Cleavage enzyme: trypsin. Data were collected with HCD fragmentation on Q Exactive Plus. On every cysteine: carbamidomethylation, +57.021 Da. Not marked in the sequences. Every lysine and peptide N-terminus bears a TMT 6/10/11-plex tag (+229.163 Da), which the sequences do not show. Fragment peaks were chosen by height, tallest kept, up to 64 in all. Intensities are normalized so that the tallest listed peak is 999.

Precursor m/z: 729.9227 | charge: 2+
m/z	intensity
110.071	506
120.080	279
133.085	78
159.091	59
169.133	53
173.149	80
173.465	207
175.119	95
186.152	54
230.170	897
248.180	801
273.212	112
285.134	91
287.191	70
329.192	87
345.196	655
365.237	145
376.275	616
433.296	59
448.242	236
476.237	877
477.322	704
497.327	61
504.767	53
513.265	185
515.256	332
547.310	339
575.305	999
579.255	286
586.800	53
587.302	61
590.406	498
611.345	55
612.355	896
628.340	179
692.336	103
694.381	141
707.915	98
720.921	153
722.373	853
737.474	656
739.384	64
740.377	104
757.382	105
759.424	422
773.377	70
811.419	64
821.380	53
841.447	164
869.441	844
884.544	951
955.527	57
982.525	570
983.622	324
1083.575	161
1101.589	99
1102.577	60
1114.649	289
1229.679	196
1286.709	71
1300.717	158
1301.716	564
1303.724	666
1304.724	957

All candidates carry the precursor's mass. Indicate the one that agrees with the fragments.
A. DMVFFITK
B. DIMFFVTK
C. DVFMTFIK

Answer: A
Counting the matched b and y ions gives 13 for A, 6 for B and 6 for C.

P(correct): 0.99
Annotated peaks: F immonium (120.080); tag ion (230.170); b1 (345.196); y1 (376.275); a2 (448.242); b2 (476.237); y2 (477.322); a3 (547.310); b3 (575.305); y3 (590.406); a4 (694.381); precursor-H2O++ (720.921); b4 (722.373); y4 (737.474); a5 (841.447); b5 (869.441); y5 (884.544); b6 (982.525); b7 (1083.575); y7 (1114.649)